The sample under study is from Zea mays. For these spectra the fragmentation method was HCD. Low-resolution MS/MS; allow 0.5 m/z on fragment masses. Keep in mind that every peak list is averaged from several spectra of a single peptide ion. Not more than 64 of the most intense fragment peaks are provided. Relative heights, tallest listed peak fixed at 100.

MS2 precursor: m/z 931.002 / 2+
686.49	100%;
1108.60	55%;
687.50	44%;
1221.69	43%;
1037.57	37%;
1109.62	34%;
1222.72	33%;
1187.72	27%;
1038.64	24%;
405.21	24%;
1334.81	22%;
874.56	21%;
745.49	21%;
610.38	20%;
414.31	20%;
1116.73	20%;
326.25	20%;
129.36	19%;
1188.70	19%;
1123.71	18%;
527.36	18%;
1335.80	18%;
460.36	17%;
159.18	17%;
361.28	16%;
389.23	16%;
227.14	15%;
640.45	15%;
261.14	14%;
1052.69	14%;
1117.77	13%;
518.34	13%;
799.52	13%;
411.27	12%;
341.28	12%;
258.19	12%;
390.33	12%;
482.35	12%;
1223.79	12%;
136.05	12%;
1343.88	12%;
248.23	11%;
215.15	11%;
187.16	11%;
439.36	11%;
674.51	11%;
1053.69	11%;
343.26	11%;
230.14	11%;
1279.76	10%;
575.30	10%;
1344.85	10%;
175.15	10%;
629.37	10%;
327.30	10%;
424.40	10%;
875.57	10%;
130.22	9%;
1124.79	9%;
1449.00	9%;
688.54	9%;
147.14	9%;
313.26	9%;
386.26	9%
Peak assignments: 147.14: y1 +K; 248.23: y2 +T; 361.28: y3 +L; 460.36: y4 +V; 686.49: y6 +PE; 799.52: y7 +I; 1116.73: y10 +GM[Oxidation]L; 1187.72: y11 +A; 1343.88: y13 +GV; 258.19: b2 +WA; 405.21: b3 +M[Oxidation]; 518.34: b4 +L; 575.30: b5 +G; 674.51: b6 +V; 745.49: b7 +A; 343.26: y3-H2O; 230.14: a2; 687.50: y6 iso1; 1117.77: y10 iso1; 1188.70: y11 iso1; 1344.85: y13 iso1
Rank 1: WAM[Oxidation]LGVAGM[Oxidation]LIPEVLTK
Posterior probability: 99%
PTMs: oxidation on M3 and oxidation on M9 | Elemental formula: C85H141N19O23S2 | Intensity explained: 37% | Cleavages seen: 12 of 16 | Order not fixed by the main ion series: W1-A2, G8-L10, P12-E13